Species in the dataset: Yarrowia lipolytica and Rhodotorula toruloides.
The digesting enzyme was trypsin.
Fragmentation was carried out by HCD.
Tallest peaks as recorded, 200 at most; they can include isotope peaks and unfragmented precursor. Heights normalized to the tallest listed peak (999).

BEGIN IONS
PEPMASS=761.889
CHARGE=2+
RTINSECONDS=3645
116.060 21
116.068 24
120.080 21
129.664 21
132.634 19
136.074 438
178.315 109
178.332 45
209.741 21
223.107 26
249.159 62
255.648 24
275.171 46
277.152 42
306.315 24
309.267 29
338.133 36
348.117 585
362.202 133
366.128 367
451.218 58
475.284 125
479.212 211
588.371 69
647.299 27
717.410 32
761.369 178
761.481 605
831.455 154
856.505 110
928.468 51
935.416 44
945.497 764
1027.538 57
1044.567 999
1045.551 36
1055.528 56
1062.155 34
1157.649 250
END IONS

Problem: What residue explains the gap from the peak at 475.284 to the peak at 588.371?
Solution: A gap of 113.087 fits leucine or isoleucine (L/I), residue mass 113.084.

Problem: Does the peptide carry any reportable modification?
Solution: No, there is none to report.

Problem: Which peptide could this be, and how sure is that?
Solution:
- DSYIVNNEILSGAK (99%)

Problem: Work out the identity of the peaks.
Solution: {"275.171": "y3", "362.202": "y4", "475.284": "y5", "588.371": "y6", "717.410": "y7", "831.455": "y8", "945.497": "y9", "1044.567": "y10", "1157.649": "y11", "366.128": "b3", "479.212": "b4", "935.416": "b8", "928.468": "y9-NH3", "1027.538": "y10-NH3", "348.117": "b3-H2O", "338.133": "a3", "451.218": "a4", "249.159": "YI-CO internal", "277.152": "YI internal", "136.074": "immonium Y"}

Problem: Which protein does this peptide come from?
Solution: Pyrimidine-specific carbamoyl phosphate synthase-aspartate carbamoyl transferase (RHTO0S_25e01684g, A0A061BH69, Rhodotorula toruloides), residues 2245 to 2258; the same sequence is also encoded elsewhere (other genes: 2).

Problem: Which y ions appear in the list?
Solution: y3, y4, y5, y6, y7, y8, y9, y10 and y11.